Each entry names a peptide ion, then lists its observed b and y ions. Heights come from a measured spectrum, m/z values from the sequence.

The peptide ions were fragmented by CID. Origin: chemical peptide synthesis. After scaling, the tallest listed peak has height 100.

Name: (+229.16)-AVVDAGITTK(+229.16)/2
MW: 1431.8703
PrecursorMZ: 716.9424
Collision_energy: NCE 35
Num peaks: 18
301.207 21 b1
376.276 17 y1
400.276 30 b2
477.323 14 y2
499.344 19 b3
578.371 32 y3
614.371 100 b4
685.408 28 b5
691.455 7 y4
742.430 16 b6
748.477 32 y5
819.514 88 y6
855.514 19 b7
934.541 31 y7
956.561 8 b8
1033.609 32 y8
1057.609 4 b9
1132.677 17 y9

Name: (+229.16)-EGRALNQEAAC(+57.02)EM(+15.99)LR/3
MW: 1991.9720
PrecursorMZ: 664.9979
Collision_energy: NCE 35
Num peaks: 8
435.753 20 b6++
564.281 80 y4
599.823 40 b9++
635.341 40 b10++
715.356 20 b11++
779.878 100 b12++
853.395 40 b13++
866.386 20 y7

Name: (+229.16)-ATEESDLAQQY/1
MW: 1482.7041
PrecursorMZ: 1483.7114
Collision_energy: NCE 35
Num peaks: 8
531.298 8 b3
660.340 14 b4
747.372 8 b5
862.399 100 b6
975.483 58 b7
1046.520 72 b8
1174.579 70 b9
1302.637 77 b10

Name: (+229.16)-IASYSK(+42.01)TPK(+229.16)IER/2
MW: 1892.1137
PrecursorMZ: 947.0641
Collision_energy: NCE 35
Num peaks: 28
304.162 3 y2
343.254 39 b1
414.291 38 b2
417.246 5 y3
501.323 34 b3
615.374 5 y8++
664.387 27 b4
696.906 2 y9++
738.945 13 b9++
740.422 9 y10++
751.419 23 b5
774.503 4 y4
775.941 18 y11++
795.487 11 b10++
860.008 34 b11++
871.556 100 y5
921.524 32 b6
972.604 43 y6
1022.572 59 b7
1119.625 1 b8
1142.709 29 y7
1229.741 68 y8
1392.805 33 y9
1476.883 6 b9
1479.837 54 y10
1550.874 77 y11
1589.967 4 b10
1719.009 31 b11

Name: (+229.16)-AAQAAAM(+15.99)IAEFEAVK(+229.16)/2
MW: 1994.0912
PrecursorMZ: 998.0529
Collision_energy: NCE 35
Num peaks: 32
301.207 13 b1
372.244 22 b2
376.276 80 y1
475.344 33 y2
500.303 65 b3
546.381 62 y3
571.340 67 b4
641.849 4 y9++
642.377 100 b5
675.424 29 y4
677.368 1 y10++
712.886 7 y11++
713.414 87 b6
822.492 66 y5
847.953 2 y14++
860.450 43 b7
951.535 48 y6
973.534 35 b8
1022.572 96 y7
1044.571 24 b9
1135.656 57 y8
1173.614 32 b10
1282.691 24 y9
1320.682 15 b11
1353.729 27 y10
1424.766 22 y11
1449.724 25 b12
1495.803 17 y12
1520.762 17 b13
1619.830 30 b14
1623.861 9 y13
1694.898 9 y14

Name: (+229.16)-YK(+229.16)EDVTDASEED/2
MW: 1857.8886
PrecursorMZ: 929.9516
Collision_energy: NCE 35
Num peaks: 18
393.234 1 b1
597.842 5 b6++
655.356 100 b7++
690.874 23 b8++
734.390 17 b9++
750.491 2 b2
766.274 1 y7
798.911 40 b10++
863.433 56 b11++
865.342 5 y8
879.534 4 b3
994.561 17 b4
1093.629 5 b5
1194.677 3 b6
1309.704 6 b7
1380.741 4 b8
1466.670 2 y11
1467.773 2 b9

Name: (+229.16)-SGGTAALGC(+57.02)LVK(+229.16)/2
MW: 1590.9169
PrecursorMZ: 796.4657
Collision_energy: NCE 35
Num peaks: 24
317.202 10 b1
374.224 8 b2
376.276 82 y1
431.245 10 b3
459.786 1 y6++
475.344 38 y2
530.823 4 y8++
532.293 33 b4
588.428 26 y3
603.330 50 b5
674.367 100 b6
748.459 23 y4
787.451 86 b7
805.480 71 y5
844.473 24 b8
918.564 64 y6
989.602 54 y7
1004.503 33 b9
1060.639 34 y8
1117.587 42 b10
1161.686 10 y9
1216.656 74 b11
1218.708 13 y10
1275.729 24 y11

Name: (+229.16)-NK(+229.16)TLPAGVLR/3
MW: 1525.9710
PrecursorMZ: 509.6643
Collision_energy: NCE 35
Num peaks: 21
175.119 10 y1
288.203 1 y2
306.695 3 y6++
344.213 4 b1
351.239 13 b2++
401.763 43 b3++
413.761 1 y8++
444.293 47 y4
458.305 100 b4++
515.330 3 y5
542.350 14 b6++
570.861 71 b7++
592.390 10 y9++
612.383 65 y6
620.395 58 b8++
676.937 26 b9++
701.471 5 b2
725.467 5 y7
802.519 1 b3
826.515 5 y8
915.603 4 b4

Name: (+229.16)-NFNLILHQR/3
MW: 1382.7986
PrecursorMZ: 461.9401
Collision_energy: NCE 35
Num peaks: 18
175.119 2 y1
220.622 9 y3++
277.164 16 y4++
303.178 25 y2
333.706 12 y5++
344.213 4 b1
390.248 4 y6++
440.236 49 y3
447.269 2 y7++
491.282 5 b2
541.321 9 b7++
553.320 100 y4
605.324 48 b3
666.405 23 y5
718.409 67 b4
779.489 3 y6
831.493 16 b5
944.577 5 b6

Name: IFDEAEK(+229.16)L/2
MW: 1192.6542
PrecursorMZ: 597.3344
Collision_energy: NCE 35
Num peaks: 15
261.160 6 b2
345.223 2 y4++
376.187 8 b3
409.745 2 y5++
467.258 6 y6++
489.360 25 y2
505.229 9 b4
531.787 100 b7++
540.792 10 y7++
576.266 15 b5
618.402 27 y3
689.440 17 y4
705.309 11 b6
818.482 8 y5
933.509 24 y6